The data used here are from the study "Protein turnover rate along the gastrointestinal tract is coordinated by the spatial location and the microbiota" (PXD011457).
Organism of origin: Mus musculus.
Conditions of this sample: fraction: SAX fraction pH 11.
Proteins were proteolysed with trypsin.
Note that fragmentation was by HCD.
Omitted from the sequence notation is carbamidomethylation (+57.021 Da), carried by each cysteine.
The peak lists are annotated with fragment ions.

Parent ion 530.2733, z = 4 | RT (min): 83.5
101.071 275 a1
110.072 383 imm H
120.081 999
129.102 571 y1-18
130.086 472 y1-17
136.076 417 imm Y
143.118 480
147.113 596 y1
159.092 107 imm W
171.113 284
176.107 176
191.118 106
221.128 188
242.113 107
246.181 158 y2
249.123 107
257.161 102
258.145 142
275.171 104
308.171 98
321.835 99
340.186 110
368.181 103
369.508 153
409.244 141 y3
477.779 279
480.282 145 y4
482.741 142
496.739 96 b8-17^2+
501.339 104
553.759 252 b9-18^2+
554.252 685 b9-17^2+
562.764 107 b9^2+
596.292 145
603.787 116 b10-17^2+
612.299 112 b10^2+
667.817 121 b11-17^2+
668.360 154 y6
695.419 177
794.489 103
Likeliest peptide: QNLSRSWHDVQVSTAYVK - 90%
Elemental formula: C93H144N28O29
Precursor error: -0.6 ppm
Matched intensity: 53%
Backbone bonds with an ion: 7 of 17
Source protein: Tumor protein D54 (Tpd52l2, Q9CYZ2)
Protein positions: 91-108
Neutral mass: 2117.064 Da